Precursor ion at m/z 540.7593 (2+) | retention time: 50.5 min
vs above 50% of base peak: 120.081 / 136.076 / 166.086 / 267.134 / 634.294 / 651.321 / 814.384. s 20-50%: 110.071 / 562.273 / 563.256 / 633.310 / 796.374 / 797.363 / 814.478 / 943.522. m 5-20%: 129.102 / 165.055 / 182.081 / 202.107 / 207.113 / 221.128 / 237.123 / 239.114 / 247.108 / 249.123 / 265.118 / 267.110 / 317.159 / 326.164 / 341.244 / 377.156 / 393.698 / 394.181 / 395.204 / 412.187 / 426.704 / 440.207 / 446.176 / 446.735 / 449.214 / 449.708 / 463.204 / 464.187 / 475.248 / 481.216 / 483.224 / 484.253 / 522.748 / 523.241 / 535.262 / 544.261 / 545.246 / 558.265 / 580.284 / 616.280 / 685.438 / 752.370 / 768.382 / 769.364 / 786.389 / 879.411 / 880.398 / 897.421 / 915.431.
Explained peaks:
166.086,y1 +F
267.134,y2 +T
394.181,b3 +QQH
481.216,b4 +S
580.284,b5 +V
651.321,b6 +A
326.164,b6^2+
814.384,b7 +Y
915.431,b8 +T
249.123,y2-H2O
412.187,y3-H2O
483.224,y4-H2O
239.114,b2-H2O
377.156,b3-NH3
463.204,b4-H2O
464.187,b4-NH3
562.273,b5-H2O
563.256,b5-NH3
633.310,b6-H2O
634.294,b6-NH3
317.159,b6-H2O^2+
796.374,b7-H2O
797.363,b7-NH3
897.421,b8-H2O
449.214,b8-H2O^2+
449.708,b8-NH3^2+
786.389,a7
237.123,int. YT-CO
247.108,int. YT-H2O
265.118,int. YT
395.204,int. HSVA
110.071,imm(H)
120.081,imm(F)
136.076,imm(Y)
Best match: QQHSVAYTF - very strong, 99%
Modifications: none | Molecular formula: C49H69N13O15 | Calculated mass: 1079.5036 Da | Precursor mass error: +0.4 ppm | Cleavages seen: 6 of 8 | From protein: Cholesteryl ester transfer protein (CETP, P11597) | Location: 372-380 | Taxon: Homo sapiens | Order not fixed by the main ion series: Q1-H3

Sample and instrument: Sampled organism(s): Homo sapiens. Protease digestion: not performed. The instrument was Orbitrap Fusion Lumos, and the fragmentation method was HCD.